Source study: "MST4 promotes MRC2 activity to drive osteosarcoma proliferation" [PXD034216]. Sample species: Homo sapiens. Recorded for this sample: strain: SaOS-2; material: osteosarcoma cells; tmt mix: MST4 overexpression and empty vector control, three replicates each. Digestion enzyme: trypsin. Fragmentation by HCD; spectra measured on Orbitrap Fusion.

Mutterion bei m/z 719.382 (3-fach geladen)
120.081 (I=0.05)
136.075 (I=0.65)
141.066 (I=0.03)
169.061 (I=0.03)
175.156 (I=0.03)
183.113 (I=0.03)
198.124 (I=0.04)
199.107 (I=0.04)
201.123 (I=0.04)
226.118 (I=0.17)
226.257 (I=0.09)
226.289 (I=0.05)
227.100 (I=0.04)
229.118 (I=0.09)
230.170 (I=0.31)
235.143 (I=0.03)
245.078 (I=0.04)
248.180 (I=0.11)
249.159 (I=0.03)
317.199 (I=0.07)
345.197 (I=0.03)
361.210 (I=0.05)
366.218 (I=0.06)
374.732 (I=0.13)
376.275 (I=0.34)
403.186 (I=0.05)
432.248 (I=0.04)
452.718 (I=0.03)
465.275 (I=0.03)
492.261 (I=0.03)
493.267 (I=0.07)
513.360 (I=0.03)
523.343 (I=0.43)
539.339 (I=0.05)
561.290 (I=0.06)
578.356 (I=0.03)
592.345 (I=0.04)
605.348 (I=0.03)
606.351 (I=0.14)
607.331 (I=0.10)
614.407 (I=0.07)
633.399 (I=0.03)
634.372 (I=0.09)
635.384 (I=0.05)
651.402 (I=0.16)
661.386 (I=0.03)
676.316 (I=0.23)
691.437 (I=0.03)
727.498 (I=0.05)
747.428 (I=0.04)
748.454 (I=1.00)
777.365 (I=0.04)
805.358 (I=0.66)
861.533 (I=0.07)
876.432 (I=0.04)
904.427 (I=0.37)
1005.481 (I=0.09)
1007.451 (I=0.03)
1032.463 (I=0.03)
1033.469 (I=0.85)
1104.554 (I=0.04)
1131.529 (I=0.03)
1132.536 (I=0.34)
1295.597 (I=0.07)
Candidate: [+229.1629]-MAEDEVEVYIPQFK[+229.1629], 0.99
PTMs: a TMT 6/10/11-plex tag on the N-terminus and a TMT 6/10/11-plex tag on K14
Elemental formula: C93[13C]8H156N18[15N]2O29S
Calculated mass: 2155.1277 Da
Bonds covered: 13 of 13
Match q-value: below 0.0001
Protein match: Plasminogen activator inhibitor 2 (SERPINB2, P05120)
Species: Homo sapiens
Measured neutral mass: 2155.124 Da
Fragment ions: 120.081 immonium F, 136.075 immonium Y, 198.124 int. PQ-CO, 201.123 int. EV-CO, 226.118 int. PQ, 229.118 int. EV, 230.170 intact tag, 245.078 int. ED, 361.210 b1, 366.218 y4-NH3++, 374.732 y4++, 376.275 y1, 432.248 b2, 523.343 y2, 561.290 b3, 634.372 y3-NH3, 651.402 y3, 676.316 b4, 748.454 y4, 777.365 a5, 805.358 b5, 861.533 y5, 876.432 a6, 904.427 b6, 1005.481 a7, 1033.469 b7, 1132.536 b8, 1295.597 b9